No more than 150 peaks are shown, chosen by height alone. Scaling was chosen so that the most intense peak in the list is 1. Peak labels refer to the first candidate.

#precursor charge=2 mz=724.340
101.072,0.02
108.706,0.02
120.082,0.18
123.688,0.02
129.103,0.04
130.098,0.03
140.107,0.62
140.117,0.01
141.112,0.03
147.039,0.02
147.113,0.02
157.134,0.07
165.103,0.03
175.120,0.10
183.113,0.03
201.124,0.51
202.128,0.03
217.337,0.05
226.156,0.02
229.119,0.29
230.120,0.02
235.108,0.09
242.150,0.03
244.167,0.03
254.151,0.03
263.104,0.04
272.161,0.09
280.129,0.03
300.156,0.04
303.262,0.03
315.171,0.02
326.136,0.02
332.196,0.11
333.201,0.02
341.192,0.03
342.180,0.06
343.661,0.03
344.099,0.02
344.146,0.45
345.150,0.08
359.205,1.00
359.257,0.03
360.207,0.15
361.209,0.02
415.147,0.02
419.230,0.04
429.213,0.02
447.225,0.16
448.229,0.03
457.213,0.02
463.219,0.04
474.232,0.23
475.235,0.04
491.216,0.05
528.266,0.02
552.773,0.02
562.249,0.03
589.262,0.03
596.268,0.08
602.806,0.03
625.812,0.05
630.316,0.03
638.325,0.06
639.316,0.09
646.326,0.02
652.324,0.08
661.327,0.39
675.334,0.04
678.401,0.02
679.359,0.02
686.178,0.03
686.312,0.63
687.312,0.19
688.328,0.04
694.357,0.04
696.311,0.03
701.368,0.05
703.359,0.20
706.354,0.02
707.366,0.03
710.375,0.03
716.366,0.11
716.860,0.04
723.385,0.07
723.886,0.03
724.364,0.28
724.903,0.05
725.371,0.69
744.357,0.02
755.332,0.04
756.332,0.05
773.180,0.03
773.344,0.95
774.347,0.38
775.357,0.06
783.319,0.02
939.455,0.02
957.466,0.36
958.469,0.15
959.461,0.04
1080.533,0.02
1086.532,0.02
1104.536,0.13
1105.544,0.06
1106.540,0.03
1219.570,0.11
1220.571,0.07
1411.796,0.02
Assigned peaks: 175.12 -> y1, 359.21 -> y3, 474.23 -> y4, 589.26 -> y5, 686.31 -> y6, 343.66 -> y6++, 773.34 -> y7, 957.47 -> y8, 1104.54 -> y9, 552.77 -> y9++, 1219.57 -> y10, 229.12 -> b2, 344.15 -> b3, 491.22 -> b4, 675.33 -> b5, 341.19 -> y3-H2O, 342.18 -> y3-NH3, 755.33 -> y7-H2O, 939.46 -> y8-H2O, 1086.53 -> y9-H2O, 326.14 -> b3-H2O, 744.36 -> b6-H2O, 201.12 -> a2, 463.22 -> a4, 235.11 -> internal-DF-CO, 244.17 -> internal-K[+56.0262]S-CO, 254.15 -> internal-K[+56.0262]S-H2O, 263.10 -> internal-DF, 272.16 -> internal-K[+56.0262]S, 332.20 -> internal-FK[+56.0262], 415.15 -> internal-SPDD, 419.23 -> internal-FK[+56.0262]S, 447.23 -> internal-DFK[+56.0262], 120.08 -> immonium F, 202.13 -> a2 iso1, 230.12 -> b2 iso1, 333.20 -> internal-FK[+56.0262] iso1, 345.15 -> b3 iso1, 360.21 -> y3 iso1, 361.21 -> y3 iso2, 448.23 -> internal-DFK[+56.0262] iso1, 475.24 -> y4 iso1, 687.31 -> y6 iso1, 774.35 -> y7 iso1, 775.36 -> y7 iso2, 958.47 -> y8 iso1, 1105.54 -> y9 iso1, 1106.54 -> y9 iso2, 1220.57 -> y10 iso1
Shortlist:
1. DLDFK[+56.0262]SPDDPSR, probability 90%
Formula: C62H94N16O24 | Calculated mass: 1446.6627 Da | Explained intensity: 64% | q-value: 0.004 | Taxon: Homo sapiens | Observed mass: 1446.665 Da | Residues the ladder does not order: D1-L2, P10-S11

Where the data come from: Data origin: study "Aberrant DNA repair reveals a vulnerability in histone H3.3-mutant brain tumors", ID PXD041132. Sampled organism(s): Homo sapiens. Proteins were proteolysed with trypsin. Which instrument and fragmentation? Q Exactive HF and HCD.